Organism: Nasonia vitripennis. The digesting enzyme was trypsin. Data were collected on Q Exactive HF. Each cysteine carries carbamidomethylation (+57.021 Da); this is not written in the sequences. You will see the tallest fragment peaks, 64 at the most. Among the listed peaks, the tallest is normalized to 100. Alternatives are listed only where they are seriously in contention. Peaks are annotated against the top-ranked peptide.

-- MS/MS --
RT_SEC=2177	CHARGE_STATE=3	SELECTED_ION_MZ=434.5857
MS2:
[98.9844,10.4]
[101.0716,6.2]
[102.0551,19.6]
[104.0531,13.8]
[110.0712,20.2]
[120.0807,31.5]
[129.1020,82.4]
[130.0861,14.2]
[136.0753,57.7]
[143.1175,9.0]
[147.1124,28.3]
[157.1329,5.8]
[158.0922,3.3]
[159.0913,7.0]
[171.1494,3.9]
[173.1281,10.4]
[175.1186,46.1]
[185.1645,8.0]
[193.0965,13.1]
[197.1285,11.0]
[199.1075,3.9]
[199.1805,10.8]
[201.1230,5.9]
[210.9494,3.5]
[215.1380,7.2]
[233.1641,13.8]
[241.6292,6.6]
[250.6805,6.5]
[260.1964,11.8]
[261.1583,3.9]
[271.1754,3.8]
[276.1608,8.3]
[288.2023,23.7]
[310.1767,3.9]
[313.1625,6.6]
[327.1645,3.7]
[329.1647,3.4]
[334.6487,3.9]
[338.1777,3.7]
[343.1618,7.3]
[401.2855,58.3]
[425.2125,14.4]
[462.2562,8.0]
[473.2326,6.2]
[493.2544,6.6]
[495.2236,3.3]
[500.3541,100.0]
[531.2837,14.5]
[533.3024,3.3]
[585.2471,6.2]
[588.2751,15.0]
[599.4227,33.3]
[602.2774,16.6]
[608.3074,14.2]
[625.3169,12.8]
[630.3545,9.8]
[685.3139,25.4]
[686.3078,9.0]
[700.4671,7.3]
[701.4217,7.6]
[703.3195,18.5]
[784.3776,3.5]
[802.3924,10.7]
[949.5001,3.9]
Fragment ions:
  175.1186 y1
  288.2023 y2
  401.2855 y3
  500.3541 y4
  250.6805 y4++
  599.4227 y5
  700.4671 y6
  473.2326 b4
  602.2774 b5
  703.3195 b6
  802.3924 b7
  158.0922 y1-NH3
  271.1754 y2-NH3
  585.2471 b5-NH3
  685.3139 b6-H2O
  343.1618 b6-H2O++
  784.3776 b7-H2O
  173.1281 internal TV-CO
  201.1230 internal TV
  102.0551 imm E
Peptide: KTENETVVLLR
Reliability: 99%
Close rivals: none
Formula: C56H100N16O19
Calculated mass: 1300.7351 Da
Precursor mass error: +0.2 ppm
Cleavages seen: 7 of 10
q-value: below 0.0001
Neutral mass: 1300.735 Da